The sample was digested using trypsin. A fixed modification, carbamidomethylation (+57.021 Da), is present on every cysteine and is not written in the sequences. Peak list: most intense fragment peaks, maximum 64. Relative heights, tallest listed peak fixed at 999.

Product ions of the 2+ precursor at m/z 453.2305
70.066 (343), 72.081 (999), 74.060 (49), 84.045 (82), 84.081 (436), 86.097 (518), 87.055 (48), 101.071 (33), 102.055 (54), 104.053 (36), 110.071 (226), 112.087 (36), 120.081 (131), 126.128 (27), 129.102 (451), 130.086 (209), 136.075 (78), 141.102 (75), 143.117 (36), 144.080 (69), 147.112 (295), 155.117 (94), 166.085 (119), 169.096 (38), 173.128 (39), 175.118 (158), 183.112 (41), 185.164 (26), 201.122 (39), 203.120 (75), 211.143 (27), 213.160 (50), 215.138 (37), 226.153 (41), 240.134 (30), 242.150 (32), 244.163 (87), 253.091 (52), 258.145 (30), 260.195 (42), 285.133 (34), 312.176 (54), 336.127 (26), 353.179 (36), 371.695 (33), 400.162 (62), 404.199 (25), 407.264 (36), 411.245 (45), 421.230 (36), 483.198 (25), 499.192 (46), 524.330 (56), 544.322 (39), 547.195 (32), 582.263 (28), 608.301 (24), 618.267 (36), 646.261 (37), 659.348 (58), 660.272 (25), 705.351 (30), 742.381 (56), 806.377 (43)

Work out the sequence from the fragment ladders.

With a charge of 2+, the precursor at m/z 453.2305 amounts to 904.446 Da as a neutral molecule.

y ladder, read from the C-terminal end, beginning with water plus a proton (19.018):
y1 147.112: +128.094 = K
y2 260.195: +113.083 = L/I
y3 407.264: +147.069 = F
y4 544.322: +137.058 = H
y5 659.348: +115.026 = D
y6 806.377: +147.029 = M(+15.99)
Going from the last y ion to the whole peptide (MH+): 99.08 = V

The b-ion series, read from the N-terminus, with a start of 1.007 (one proton):
b(n) 499.192: +498.185 = a gap, left open
b(n) 646.261: +147.069 = F
Subtract the last b ion from the whole peptide (MH+, less water): 241.18 = a gap that could be K + L/I

matched_peptide = VM(ox)DHFIK; calculated_mass = 904.448 Da. The mass differences alone cannot distinguish L from I.

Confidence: confident, 99%
Fragment ions:
* 72.08 = imm. V
* 86.10 = imm. L/I
* 129.10 = y1-H2O
* 84.08 = imm. K-NH3
* 147.11 = y1
* 110.07 = imm. H
* 130.09 = y1-NH3
* 120.08 = imm. F
* 400.16 = int(DHF)
* 659.35 = y5
* 742.38 = y6-CH4SO
* 253.09 = int(DH)
* 499.19 = b4
* 806.38 = y6
* 260.20 = y2
* 183.11 = b2-CH4SO
* 544.32 = y4
* 646.26 = b5
* 104.05 = imm. M
* 407.26 = y3
* 618.27 = a5
* 421.23 = precursor-CH4SO²⁺
* 285.13 = int(HF)
* 547.20 = int(M(ox)DHF)
* 582.26 = b5-CH4SO